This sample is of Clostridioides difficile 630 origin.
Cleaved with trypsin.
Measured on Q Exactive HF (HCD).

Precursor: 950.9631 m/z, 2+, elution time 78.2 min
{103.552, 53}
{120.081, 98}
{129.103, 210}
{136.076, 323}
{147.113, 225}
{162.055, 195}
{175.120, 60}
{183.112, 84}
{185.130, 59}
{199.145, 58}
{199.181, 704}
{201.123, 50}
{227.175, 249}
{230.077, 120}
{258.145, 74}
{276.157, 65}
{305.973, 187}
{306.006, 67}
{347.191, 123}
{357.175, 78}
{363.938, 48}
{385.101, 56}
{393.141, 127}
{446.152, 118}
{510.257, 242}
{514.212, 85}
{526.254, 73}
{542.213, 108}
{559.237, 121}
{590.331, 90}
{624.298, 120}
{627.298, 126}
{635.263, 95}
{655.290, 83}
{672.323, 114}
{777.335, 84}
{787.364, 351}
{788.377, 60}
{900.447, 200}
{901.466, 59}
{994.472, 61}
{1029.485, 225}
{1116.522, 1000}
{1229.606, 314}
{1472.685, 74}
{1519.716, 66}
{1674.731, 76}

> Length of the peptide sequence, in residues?
The peptide has 16 residues.

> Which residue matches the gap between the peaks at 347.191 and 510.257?
Between the peaks lies a gap of 163.066, matching tyrosine (Y), for which the residue mass is 163.063.

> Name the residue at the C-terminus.
The residue is lysine (K).

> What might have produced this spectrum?
ILSDNEISEIYNYAEK [high, 99%]

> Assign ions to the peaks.
129.103  y1-H2O
136.076  Y immonium
147.113  y1
183.112  internal LS-H2O
199.181  a2
201.123  internal LS
227.175  b2
230.077  internal DN
258.145  y2-H2O
276.157  y2
347.191  y3
357.175  internal NEI
446.152  internal SDNE
510.257  y4
526.254  b5-NH3
624.298  y5
655.290  b6-NH3
672.323  b6
787.364  y6
900.447  y7
1029.485  y8
1116.522  y9
1229.606  y10
1472.685  y12
1674.731  y14

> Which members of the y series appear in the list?
y1, y2, y3, y4, y5, y6, y7, y8, y9, y10, y12 and y14.

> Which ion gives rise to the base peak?
It is y9 at m/z 1116.522: the last 9 residues (SEIYNYAEK), charge 1+.